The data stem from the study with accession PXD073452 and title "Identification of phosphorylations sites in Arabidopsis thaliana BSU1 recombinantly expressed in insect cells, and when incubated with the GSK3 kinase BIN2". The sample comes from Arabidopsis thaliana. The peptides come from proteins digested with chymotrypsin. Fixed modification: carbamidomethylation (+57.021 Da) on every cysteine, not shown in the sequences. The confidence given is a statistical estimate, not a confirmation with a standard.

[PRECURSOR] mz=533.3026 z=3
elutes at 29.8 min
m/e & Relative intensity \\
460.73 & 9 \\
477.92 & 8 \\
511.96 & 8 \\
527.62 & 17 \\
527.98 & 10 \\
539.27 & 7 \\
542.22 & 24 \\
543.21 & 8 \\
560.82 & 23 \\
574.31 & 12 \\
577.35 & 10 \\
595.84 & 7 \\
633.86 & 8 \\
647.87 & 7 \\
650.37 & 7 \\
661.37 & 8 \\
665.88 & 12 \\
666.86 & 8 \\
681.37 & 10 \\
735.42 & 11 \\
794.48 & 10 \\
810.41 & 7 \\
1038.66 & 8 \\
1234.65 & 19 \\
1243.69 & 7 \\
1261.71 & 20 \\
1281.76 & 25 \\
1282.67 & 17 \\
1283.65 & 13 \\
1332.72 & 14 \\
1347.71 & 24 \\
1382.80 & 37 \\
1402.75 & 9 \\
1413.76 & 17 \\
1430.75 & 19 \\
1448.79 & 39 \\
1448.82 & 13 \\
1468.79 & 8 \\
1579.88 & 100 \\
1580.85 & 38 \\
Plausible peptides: {"QSTQDLHKKVISTL": "90%"}
Chemical formula: C69H120N20O23
Monoisotopic mass: 1596.8835 Da
Share of listed intensity explained: 28%
Bond coverage: 5 of 13
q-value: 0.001
Measured neutral mass: 1596.886 Da
Order taken from the database: L6-L14
Labelled peaks:
m/z 1038.66: y9
m/z 577.35: y10²⁺
m/z 1281.76: y11
m/z 1382.80: y12
m/z 735.42: y13²⁺
m/z 542.22: b5-H2O
m/z 543.21: b5-NH3
m/z 460.73: b8-H2O²⁺
m/z 574.31: b10-H2O²⁺
m/z 1448.79: b13-H2O